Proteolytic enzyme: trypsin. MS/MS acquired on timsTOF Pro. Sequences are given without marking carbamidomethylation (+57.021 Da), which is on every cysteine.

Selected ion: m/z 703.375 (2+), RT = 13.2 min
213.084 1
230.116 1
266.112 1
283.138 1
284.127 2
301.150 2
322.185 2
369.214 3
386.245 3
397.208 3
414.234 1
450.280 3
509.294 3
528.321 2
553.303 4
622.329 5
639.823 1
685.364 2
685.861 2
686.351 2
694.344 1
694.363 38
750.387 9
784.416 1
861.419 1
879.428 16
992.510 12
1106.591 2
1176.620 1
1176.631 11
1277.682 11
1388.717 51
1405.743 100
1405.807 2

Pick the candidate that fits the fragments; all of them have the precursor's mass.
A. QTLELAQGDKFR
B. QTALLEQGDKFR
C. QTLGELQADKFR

B; QTALLEQGDKFR.

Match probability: 0.99
Matched peaks: [(1405.743, "prec"), (694.363, "prec-H2O++"), (879.428, "y7"), (992.510, "y8"), (1277.682, "y11"), (1176.631, "y10"), (750.387, "y6"), (622.329, "y5"), (553.303, "y9++"), (397.208, "b4-NH3"), (450.280, "y3"), (284.127, "b3-NH3"), (322.185, "y2"), (301.150, "b3"), (414.234, "b4"), (784.416, "b7"), (230.116, "b2"), (283.138, "b3-H2O"), (213.084, "b2-NH3"), (861.419, "y7-H2O")]